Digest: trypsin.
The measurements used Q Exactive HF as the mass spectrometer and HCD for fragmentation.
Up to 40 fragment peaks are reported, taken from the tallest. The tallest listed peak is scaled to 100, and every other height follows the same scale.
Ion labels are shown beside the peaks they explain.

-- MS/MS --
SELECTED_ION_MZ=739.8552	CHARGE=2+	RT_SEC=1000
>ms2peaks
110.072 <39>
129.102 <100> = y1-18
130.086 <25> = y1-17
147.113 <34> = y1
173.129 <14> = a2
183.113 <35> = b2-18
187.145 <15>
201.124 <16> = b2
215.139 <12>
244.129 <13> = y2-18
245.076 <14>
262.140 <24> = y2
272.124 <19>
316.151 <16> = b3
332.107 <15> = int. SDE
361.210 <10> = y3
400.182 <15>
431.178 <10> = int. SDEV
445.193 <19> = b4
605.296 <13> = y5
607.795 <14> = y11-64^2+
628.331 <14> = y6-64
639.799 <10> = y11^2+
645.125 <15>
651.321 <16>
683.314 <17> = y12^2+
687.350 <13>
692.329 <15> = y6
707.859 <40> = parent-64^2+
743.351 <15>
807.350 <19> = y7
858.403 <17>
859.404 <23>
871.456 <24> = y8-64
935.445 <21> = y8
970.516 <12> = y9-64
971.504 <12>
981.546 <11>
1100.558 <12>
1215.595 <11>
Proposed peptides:
- LSDEVKDSPM[Oxidation]VDK - 0.95
Mods: oxidation on M10; Elemental formula: C61H103N15O25S; Theoretical neutral mass: 1477.6970 Da; Precursor error: -0.8 ppm; Intensity explained: 67%; Bond coverage: 11 of 12; Neutral mass: 1477.696 Da